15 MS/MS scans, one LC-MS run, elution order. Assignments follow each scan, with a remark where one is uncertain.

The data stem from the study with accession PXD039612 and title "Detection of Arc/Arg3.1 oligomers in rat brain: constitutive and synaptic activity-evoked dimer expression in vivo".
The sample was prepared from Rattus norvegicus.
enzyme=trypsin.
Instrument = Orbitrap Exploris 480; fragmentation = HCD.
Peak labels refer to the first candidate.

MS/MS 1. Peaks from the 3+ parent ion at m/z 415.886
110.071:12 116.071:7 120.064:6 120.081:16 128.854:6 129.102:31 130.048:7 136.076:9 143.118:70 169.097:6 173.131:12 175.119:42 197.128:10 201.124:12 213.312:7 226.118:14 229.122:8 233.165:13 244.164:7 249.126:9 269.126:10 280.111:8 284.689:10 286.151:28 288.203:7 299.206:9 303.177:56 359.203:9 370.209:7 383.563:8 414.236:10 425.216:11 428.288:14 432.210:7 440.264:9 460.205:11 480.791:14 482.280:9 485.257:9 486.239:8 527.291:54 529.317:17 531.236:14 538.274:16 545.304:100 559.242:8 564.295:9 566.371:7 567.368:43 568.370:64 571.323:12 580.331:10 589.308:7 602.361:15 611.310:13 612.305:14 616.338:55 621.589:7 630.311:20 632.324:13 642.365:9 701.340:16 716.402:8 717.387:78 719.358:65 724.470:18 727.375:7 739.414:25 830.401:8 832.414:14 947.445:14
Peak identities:
175.119 y1 +R
303.177 y2 +Q
545.304 y4 +EL
616.338 y5 +A
832.414 y7 +SE
947.445 y8 +D
538.274 y9²⁺ +K
299.206 b2 +(cam)-LK
414.236 b3 +D
630.311 b5 +SE
701.340 b6 +A
830.401 b7 +E
286.151 y2-NH3
527.291 y4-H2O
727.375 y6-H2O
612.305 b5-H2O
143.118 a1
460.205 internal-KDSE
Proposed peptide: (cam)-LKDSEAELQR
Estimated confidence: medium
Next best: LK(cam)DSEAELQR (very low)
The doubt is over which residue is modified.

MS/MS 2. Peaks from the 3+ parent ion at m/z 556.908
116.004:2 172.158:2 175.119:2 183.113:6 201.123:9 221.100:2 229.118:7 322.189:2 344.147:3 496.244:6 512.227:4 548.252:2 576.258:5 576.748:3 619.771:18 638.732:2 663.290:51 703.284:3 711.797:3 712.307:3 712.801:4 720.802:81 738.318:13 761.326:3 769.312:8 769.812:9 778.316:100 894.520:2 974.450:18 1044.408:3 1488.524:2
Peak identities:
175.119 y1 +R
512.227 y3 +C(pam)Y
738.318 y5 +PE
496.244 y7²⁺ +PR
576.258 y8²⁺ +C(cam)
619.771 y9²⁺ +S
663.290 y10²⁺ +S
720.802 y11²⁺ +D
778.316 y12²⁺ +D
229.118 b2 +LD
344.147 b3 +D
974.450 y7-NH3
711.797 y11-H2O²⁺
769.312 y12-H2O²⁺
201.123 a2
769.812 y12-H2O²⁺ isotope
Proposed peptide: LDDSSC(cam)PRPEC(pam)YR
Estimated confidence: medium

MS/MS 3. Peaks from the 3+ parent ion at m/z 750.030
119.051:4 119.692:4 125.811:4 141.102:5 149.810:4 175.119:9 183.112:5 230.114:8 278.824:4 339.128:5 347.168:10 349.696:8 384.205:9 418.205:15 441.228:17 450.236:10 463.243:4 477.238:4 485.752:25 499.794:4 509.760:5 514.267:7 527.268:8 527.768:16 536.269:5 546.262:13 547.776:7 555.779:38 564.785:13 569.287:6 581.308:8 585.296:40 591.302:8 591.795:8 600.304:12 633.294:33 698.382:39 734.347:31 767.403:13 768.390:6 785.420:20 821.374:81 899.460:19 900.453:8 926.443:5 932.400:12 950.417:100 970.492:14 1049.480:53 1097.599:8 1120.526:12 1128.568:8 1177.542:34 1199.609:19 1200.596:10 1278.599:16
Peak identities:
175.119 y1 +R
347.168 y3 +GD
418.205 y4 +A
546.262 y5 +Q
633.294 y6 +S
734.347 y7 +T
821.374 y8 +S
950.417 y9 +E
1049.480 y10 +V
1120.526 y11 +A
1177.542 y12 +G
1278.599 y13 +T
514.267 b5
585.296 b6 +A
698.382 b7 +L
349.696 b7²⁺
785.420 b8 +S
899.460 b9 +N
450.236 b9²⁺
970.492 b10 +A
485.752 b10²⁺
536.269 b11²⁺ +T
1128.568 b12 +G
564.785 b12²⁺
1199.609 b13 +A
600.304 b13²⁺
932.400 y9-H2O
767.403 b8-H2O
768.390 b8-NH3
384.205 b8-H2O²⁺
441.228 b9-H2O²⁺
477.238 b10-NH3²⁺
527.268 b11-H2O²⁺
527.768 b11-NH3²⁺
555.779 b12-H2O²⁺
591.302 b13-H2O²⁺
591.795 b13-NH3²⁺
230.114 internal-ATG
Proposed peptide: (cam)-KAEGAALSNATGAVESTSQAGDR
Estimated confidence: low
Next best: K(cam)AEGAALSNATGAVESTSQAGDR (very low)
The doubt is over which residue is modified.

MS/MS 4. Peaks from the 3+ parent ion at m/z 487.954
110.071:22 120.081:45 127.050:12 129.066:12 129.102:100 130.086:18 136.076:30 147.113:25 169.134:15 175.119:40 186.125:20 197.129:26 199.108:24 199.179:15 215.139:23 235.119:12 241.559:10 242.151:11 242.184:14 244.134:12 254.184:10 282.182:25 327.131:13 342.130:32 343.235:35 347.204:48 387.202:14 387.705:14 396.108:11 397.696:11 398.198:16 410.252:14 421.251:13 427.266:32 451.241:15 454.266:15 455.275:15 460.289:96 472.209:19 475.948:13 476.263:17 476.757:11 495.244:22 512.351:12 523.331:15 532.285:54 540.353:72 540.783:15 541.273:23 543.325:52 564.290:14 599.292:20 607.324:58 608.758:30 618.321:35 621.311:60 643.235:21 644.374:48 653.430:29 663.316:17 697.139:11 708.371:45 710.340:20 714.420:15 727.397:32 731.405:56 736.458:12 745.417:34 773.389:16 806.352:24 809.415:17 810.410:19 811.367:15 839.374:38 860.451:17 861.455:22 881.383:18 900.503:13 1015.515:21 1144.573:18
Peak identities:
175.119 y1 +R
347.204 y3 +AT
460.289 y4 +L
607.324 y5 +M(ox)
708.371 y6 +T
809.415 y7 +T
427.266 b4
540.353 b5 +I
653.430 b6 +L
644.374 b12²⁺
543.325 y5-CH4SO
745.417 y7-CH4SO
282.182 b2-NH3
523.331 b5-NH3
242.151 internal-GAI
Proposed peptide: LK(cam)GAILTTM(ox)LATR
Estimated confidence: low
Next best: (cam)-LKGAILTTM(ox)LATR (very low)
The doubt is over which residue is modified.

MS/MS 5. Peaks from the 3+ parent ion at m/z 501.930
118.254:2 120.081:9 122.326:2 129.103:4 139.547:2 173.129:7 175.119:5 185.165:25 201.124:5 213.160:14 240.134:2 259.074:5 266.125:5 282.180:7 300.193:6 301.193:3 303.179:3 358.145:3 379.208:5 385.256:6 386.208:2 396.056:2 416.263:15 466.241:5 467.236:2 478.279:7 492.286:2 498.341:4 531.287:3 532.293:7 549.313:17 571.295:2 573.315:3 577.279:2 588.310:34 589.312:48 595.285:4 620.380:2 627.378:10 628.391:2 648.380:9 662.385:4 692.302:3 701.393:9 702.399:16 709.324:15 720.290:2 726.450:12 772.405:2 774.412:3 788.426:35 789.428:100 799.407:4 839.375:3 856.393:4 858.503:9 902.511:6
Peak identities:
175.119 y1 +R
303.179 y2 +Q
466.241 y3 +Y
595.285 y4 +E
709.324 y5 +N
856.393 y6 +F
266.125 b2 +(cam)-AH
379.208 b3 +L
478.279 b4 +V
549.313 b5 +A
648.380 b6 +V
577.279 y4-H2O
692.302 y5-NH3
839.375 y6-NH3
120.081 Imm-F
Proposed peptide: (cam)-AHLVAVFNEYQR
Estimated confidence: low
Next best: AH(cam)LVAVFNEYQR (very low)
The doubt is over which residue is modified.

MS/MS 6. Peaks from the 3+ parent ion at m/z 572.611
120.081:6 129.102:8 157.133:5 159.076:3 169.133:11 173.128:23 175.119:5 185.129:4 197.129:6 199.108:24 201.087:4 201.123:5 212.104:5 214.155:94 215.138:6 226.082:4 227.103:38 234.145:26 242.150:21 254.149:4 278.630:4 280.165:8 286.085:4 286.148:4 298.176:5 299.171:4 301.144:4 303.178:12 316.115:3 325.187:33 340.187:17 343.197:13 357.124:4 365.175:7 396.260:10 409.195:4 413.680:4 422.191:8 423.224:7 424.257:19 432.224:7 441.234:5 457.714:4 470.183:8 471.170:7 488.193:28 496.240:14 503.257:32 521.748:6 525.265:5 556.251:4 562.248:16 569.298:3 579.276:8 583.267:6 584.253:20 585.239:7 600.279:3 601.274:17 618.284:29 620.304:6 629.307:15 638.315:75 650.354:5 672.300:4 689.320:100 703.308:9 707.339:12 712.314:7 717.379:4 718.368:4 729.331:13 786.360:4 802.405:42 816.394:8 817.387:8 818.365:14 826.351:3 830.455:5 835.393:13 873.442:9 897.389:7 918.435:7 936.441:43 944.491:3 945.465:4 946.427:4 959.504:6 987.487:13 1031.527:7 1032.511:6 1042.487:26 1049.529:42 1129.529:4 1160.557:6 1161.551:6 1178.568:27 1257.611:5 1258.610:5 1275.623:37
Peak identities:
175.119 y1 +R
303.178 y2 +Q
432.224 y3 +E
503.257 y4 +A
618.284 y5 +D
689.320 y6 +A
802.405 y7 +I
873.442 y8 +A
987.487 y9 +N
488.193 b4
601.274 b5 +L
729.331 b6 +Q
286.148 y2-NH3
600.279 y5-H2O
672.300 y6-NH3
286.085 b2-NH3
357.124 b3-NH3
470.183 b4-H2O
471.170 b4-NH3
583.267 b5-H2O
584.253 b5-NH3
712.314 b6-NH3
826.351 b7-NH3
897.389 b8-NH3
299.171 internal-ANL
316.115 internal-DAE
Proposed peptide: QC(pam)ANLQNAIADAEQR
Estimated confidence: medium

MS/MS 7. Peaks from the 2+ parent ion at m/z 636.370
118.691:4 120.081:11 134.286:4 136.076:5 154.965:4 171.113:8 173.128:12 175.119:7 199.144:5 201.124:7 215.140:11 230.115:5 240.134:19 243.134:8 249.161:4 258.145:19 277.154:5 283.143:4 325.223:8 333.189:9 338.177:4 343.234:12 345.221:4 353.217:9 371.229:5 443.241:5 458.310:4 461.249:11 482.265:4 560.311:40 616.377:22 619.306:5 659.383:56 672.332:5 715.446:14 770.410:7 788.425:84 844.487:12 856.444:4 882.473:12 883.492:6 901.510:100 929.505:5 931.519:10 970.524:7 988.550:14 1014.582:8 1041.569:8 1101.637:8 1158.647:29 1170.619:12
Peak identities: no ion series assigned
Proposed peptide: no confident match

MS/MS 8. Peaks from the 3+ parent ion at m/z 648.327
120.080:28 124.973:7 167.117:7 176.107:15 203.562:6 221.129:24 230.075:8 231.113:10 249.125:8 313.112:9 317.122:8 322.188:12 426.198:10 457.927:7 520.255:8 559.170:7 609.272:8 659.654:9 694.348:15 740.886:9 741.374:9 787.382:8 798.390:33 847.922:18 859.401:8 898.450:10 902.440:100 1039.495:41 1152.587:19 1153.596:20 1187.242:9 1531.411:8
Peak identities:
902.440 y7
1039.495 y8 +H
520.255 y8²⁺
1152.587 y9 +L
741.374 y12²⁺ +N(deam)TI
798.390 y13²⁺ +N
847.922 y14²⁺ +V
898.450 y15²⁺ +T
249.125 b2 +FT
787.382 y6-H2O
231.113 b2-H2O
221.129 a2
230.075 internal-NN(deam)
120.080 Imm-F
1153.596 y9 isotope
Proposed peptide: FTVNN(deam)TILHPEIVEC(cam)R
Estimated confidence: low
Next best: FTVN(deam)NTILHPEIVEC(cam)R (low)
The doubt is over which residue is modified.
From protein: Xaa-Pro dipeptidase (Pepd, Q5I0D7); Residues: 169-184; Protein's organism: Rattus norvegicus

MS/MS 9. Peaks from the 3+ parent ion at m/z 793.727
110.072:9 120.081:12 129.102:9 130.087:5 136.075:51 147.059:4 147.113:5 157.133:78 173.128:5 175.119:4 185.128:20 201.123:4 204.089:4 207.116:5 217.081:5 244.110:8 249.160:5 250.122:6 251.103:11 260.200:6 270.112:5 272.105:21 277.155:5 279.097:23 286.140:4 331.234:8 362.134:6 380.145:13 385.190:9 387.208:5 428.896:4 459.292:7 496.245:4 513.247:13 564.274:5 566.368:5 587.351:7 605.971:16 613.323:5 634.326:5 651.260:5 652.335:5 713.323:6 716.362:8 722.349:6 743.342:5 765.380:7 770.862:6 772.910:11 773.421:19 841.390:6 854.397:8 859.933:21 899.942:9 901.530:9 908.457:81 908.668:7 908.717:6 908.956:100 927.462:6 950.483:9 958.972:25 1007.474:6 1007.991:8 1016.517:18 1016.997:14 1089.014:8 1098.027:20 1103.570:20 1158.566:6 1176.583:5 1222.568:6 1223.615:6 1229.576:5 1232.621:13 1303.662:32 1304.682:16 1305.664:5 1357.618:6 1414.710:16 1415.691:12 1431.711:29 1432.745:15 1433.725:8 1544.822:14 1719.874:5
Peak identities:
147.113 y1 +K
260.200 y2 +L
331.234 y3 +A
459.292 y4 +Q
587.351 y5 +Q
773.421 y6 +W
901.530 y7 +K
1103.570 y9 +SD
1232.621 y10 +E
1303.662 y11 +A
652.335 y11²⁺
1431.711 y12 +Q
716.362 y12²⁺
1544.822 y13 +I
772.910 y13²⁺
859.933 y14²⁺ +C(pam)
908.457 y15²⁺ +P
958.972 y16²⁺ +T
1098.027 y18²⁺ +YD
185.128 b2 +AI
564.274 b5 +YDT
129.102 y1-H2O
130.087 y1-NH3
1414.710 y12-NH3
899.942 y15-NH3²⁺
950.483 y16-NH3²⁺
1007.474 y17-H2O²⁺
1007.991 y17-NH3²⁺
1089.014 y18-H2O²⁺
157.133 a2
217.081 internal-DT
244.110 internal-PC(pam)-CO
249.160 internal-IY-CO
251.103 internal-YD-CO
272.105 internal-PC(pam)
277.155 internal-IY
279.097 internal-YD
362.134 internal-YDT-H2O
380.145 internal-YDT
385.190 internal-PC(pam)I
513.247 internal-PC(pam)IQ
136.075 Imm-Y
908.956 y15²⁺ isotope
Proposed peptide: AIYDTPC(pam)IQAESDKWQQALK
Estimated confidence: fairly high
PTMs: propionamide on C7; Explained intensity: 72%

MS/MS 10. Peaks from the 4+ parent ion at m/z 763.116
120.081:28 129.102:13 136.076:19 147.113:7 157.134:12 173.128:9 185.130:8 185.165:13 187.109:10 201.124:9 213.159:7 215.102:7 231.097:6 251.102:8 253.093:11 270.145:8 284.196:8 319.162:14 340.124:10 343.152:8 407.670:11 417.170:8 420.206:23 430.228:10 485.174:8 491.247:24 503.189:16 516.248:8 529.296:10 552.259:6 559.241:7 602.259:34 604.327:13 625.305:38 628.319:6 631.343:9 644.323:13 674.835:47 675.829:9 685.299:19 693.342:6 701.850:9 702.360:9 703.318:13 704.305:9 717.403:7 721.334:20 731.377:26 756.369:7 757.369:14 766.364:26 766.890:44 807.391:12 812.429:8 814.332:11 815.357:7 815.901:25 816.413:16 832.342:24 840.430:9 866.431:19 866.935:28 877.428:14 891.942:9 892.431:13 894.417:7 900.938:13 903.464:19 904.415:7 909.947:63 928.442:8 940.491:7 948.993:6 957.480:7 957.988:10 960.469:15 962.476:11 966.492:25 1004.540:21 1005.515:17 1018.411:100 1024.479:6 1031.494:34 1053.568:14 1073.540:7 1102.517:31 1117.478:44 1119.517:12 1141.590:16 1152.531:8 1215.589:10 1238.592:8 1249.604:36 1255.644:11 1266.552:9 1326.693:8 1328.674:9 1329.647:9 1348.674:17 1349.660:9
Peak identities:
147.113 y1 +K
319.162 y3 +GD
420.206 y4 +T
491.247 y5 +A
604.327 y6 +L
717.403 y7 +L
903.464 y9 +GE
1004.540 y10 +T
1141.590 y11 +H
1255.644 y12 +N
628.319 y12²⁺
701.850 y13²⁺ +F
766.364 y14²⁺ +E
815.901 y15²⁺ +V
866.431 y16²⁺ +T
909.947 y17²⁺ +S
966.492 y18²⁺ +I
1073.540 y20²⁺ +DV
816.413 y23³⁺ +TEA
253.093 b2 +DH
340.124 b3 +S
503.189 b4 +Y
602.259 b5 +V
703.318 b6 +T
832.342 b7 +E
1018.411 b9 +AD
1117.478 b10 +V
559.241 b10²⁺
129.102 y1-H2O
1238.592 y12-NH3
693.342 y13-NH3²⁺
757.369 y14-H2O²⁺
807.391 y15-NH3²⁺
900.938 y17-H2O²⁺
957.480 y18-H2O²⁺
957.988 y18-NH3²⁺
1215.589 y23-NH3²⁺
485.174 b4-H2O
685.299 b6-H2O
343.152 b6-H2O²⁺
814.332 b7-H2O
407.670 b7-H2O²⁺
157.134 internal-LA-CO
173.128 internal-VT-CO
185.130 internal-LA
185.165 internal-VI-CO
187.109 internal-DV-CO
201.124 internal-VT
213.159 internal-VI
215.102 internal-DV
231.097 internal-TE
251.102 internal-SY
120.081 Imm-F
136.076 Imm-Y
866.935 y16²⁺ isotope
Proposed peptide: DHSYVTEADVISTVEFNHTGELLATGDK at M+1
Estimated confidence: high
PTMs: none; Explained intensity: 59%; From protein: Serine/threonine-protein phosphatase 2A 55 kDa regulatory subunit B gamma isoform (Ppp2r2c, P97888); Residues: 17-44; Protein's organism: Rattus norvegicus

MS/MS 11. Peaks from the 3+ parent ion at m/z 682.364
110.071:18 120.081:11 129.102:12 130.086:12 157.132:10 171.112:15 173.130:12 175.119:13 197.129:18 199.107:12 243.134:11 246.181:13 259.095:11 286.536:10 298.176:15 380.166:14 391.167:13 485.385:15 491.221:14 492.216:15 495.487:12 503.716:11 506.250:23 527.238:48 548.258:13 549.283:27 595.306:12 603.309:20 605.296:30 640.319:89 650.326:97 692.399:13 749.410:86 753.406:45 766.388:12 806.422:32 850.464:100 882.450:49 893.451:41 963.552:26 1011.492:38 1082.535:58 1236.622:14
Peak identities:
246.181 y2 +VK
692.399 y6
850.464 y8 +TG
963.552 y9 +I
380.166 b3 +(cam)-GQH
527.238 b4 +F
640.319 b5 +I
753.406 b6 +L
882.450 b7 +E
1011.492 b8 +E
506.250 b8²⁺
1082.535 b9 +A
129.102 y1-H2O
130.086 y1-NH3
243.134 internal-LE
259.095 internal-EE
110.071 Imm-H
120.081 Imm-F
Proposed peptide: (cam)-GQHFILEEAITGDFALVK
Estimated confidence: low
Next best: GQH(cam)FILEEAITGDFALVK (very low)
The doubt is over which residue is modified.

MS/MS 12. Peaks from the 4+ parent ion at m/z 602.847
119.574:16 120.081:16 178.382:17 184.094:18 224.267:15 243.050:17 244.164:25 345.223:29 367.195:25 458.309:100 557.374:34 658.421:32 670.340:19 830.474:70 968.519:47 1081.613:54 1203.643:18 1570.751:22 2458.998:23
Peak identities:
345.223 y3 +VAR
458.309 y4 +L
557.374 y5 +V
658.421 y6 +T
830.474 y8 +GD
968.519 b8
1081.613 b9 +L
120.081 Imm-F
Proposed peptide: DKHLVIDFLPSVTLGDTVLVAR
Estimated confidence: fairly high
PTMs: none; Explained intensity: 64%

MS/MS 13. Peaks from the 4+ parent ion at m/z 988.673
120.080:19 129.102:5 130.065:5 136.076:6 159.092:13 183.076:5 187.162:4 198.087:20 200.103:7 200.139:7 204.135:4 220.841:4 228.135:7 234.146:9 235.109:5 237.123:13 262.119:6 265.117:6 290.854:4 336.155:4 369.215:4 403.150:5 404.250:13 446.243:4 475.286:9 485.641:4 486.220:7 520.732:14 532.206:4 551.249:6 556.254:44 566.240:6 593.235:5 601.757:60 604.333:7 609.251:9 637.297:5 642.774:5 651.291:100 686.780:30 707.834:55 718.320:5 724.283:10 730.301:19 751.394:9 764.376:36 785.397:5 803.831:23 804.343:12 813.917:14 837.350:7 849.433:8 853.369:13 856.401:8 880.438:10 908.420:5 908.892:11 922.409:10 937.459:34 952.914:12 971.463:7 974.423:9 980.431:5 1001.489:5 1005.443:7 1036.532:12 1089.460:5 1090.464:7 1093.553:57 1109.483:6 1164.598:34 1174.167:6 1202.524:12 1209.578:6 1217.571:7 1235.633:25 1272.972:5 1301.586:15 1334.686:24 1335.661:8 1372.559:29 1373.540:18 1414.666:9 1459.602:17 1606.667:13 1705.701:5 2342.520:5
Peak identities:
204.135 y2 +GK
609.251 y5 +C(pam)C(cam)A
724.283 y6 +D
837.350 y7 +L
974.423 y8 +H
1089.460 y9 +D
1372.559 y12 +PAD
686.780 y12²⁺
1459.602 y13 +S
730.301 y13²⁺
1606.667 y14 +F
803.831 y14²⁺
1705.701 y15 +V
853.369 y15²⁺
952.914 y17²⁺ +AQ
265.117 b2 +TY
336.155 b3 +A
551.249 b5 +QS
922.409 b8 +QGW
129.102 y1-H2O
908.892 y16-NH3²⁺
718.320 b7-H2O
1090.464 b9-H2O
237.123 a2
446.243 internal-FAQV
120.080 Imm-F
136.076 Imm-Y
159.092 Imm-W
Proposed peptide: TYAQSQGWWTGEDEFNFAQVFSPADDHLDC(pam)C(cam)AGK
Estimated confidence: low

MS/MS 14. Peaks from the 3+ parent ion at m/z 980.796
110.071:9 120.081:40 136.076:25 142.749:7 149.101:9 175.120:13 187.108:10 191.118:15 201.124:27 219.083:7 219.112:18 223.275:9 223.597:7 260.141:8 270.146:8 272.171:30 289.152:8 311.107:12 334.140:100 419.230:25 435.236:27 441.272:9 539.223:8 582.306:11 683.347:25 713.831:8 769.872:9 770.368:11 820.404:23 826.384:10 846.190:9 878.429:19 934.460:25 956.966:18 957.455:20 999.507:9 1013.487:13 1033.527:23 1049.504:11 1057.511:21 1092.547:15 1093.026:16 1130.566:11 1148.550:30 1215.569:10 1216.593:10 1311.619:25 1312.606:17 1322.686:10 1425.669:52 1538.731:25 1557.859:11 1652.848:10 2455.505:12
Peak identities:
175.120 y1 +R
272.171 y2 +P
435.236 y3 +Y
582.306 y4 +F
683.347 y5 +T
820.404 y6 +H
934.460 y7 +N
1033.527 y8 +V
1148.550 y9 +D
1311.619 y10 +Y
1425.669 y11 +N
1538.731 y12 +L
769.872 y12²⁺
956.966 y15²⁺ +SC(pam)L
1013.487 y16²⁺ +L
1092.547 y18²⁺ +AS
219.112 b2 +FA
334.140 b3 +D
191.118 a2
201.124 internal-SL
311.107 internal-YM(ox)
110.071 Imm-H
120.081 Imm-F
136.076 Imm-Y
770.368 y12²⁺ isotope
Proposed peptide: FADIYM(ox)ASLSC(pam)LLNYDVNHTFYPR
Estimated confidence: medium

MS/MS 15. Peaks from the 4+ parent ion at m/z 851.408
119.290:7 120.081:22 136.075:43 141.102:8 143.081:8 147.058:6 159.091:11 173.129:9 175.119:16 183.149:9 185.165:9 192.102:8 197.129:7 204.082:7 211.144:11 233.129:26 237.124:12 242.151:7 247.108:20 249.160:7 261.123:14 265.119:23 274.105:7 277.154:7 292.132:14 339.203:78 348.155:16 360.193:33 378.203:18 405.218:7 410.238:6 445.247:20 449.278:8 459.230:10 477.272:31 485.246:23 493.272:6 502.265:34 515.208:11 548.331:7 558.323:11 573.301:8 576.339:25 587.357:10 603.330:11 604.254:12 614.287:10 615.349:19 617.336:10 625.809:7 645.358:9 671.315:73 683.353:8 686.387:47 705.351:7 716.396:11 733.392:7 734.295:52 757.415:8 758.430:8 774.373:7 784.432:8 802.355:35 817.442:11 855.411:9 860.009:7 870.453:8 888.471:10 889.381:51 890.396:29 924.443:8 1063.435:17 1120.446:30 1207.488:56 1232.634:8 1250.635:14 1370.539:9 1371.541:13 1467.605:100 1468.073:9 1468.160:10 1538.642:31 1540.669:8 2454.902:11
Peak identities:
175.119 y1 +R
485.246 y3 +YF
614.287 y4 +E
671.315 y5 +G
802.355 y6 +M
889.381 y7 +S
1063.435 y8 +C(pam)
1120.446 y9 +G
1207.488 y10 +S
604.254 y10²⁺
1370.539 y11 +Y
1467.605 y12 +P
1538.642 y13 +A
265.119 b2 +YT
378.203 b3 +I
477.272 b4 +V
576.339 b5 +V
1250.635 b13
247.108 b2-H2O
360.193 b3-H2O
558.323 b5-H2O
645.358 b6-H2O
716.396 b7-H2O
817.442 b8-H2O
237.124 a2
449.278 a4
143.081 internal-AA
183.149 internal-PL-CO
211.144 internal-PL
233.129 internal-PY-CO
242.151 internal-LQ
249.160 internal-YL-CO
261.123 internal-PY
274.105 internal-ASD
277.154 internal-YL
339.203 internal-PLQ
348.155 internal-PYS
410.238 internal-APLQ
445.247 internal-YLAP
502.265 internal-PLQY
615.349 internal-PLQYL
686.387 internal-PLQYLA
120.081 Imm-F
136.075 Imm-Y
1371.541 y11 isotope
Proposed peptide: YTIVVSATASDAAPLQYLAPYSGC(pam)SMGEYFR
Estimated confidence: fairly high
PTMs: propionamide on C24; Explained intensity: 73%